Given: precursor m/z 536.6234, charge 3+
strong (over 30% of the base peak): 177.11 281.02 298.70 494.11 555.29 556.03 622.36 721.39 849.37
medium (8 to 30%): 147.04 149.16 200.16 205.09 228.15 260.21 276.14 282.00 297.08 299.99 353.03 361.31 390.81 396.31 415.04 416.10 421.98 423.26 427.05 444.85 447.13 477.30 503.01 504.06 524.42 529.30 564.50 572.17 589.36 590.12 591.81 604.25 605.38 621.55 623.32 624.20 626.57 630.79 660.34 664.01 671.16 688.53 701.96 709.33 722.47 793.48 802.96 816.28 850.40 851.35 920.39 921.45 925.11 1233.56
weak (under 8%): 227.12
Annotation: 147.04 y1 +K; 260.21 y2 +I; 423.26 y3 +Y; 622.36 y5 +QA; 721.39 y6 +V; 361.31 y6++; 849.37 y8 +GA; 920.39 y9 +A; 205.09 b2 +GF; 276.14 b3 +A; 589.36 b7; 688.53 b8 +V; 816.28 b10 +AG; 477.30 y4-NH3; 604.25 y5-H2O; 605.38 y5-NH3; 572.17 b7-NH3; 177.11 a2; 494.11 y4 or b12++; 623.32 y5 isotope; 722.47 y6 isotope; 850.40 y8 isotope; 921.45 y9 isotope
Rank 1: GFAQAGGVAGAVQAYIK (confidence 99%)
Modified residues: none
Monoisotopic mass: 1606.8467 Da
Precursor mass error: +1.0 ppm
Explained intensity: 44%
Protein: 4Fe-4S binding domain protein (HMPREF0389_01130, D6GSP3)

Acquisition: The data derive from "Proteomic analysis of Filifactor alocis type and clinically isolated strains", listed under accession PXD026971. The sample originates from Filifactor alocis. Digested with trypsin. Mass spectrometer: Orbitrap Fusion. Fragmentation method: HCD. MS2 resolution: low (0.5 m/z tolerance).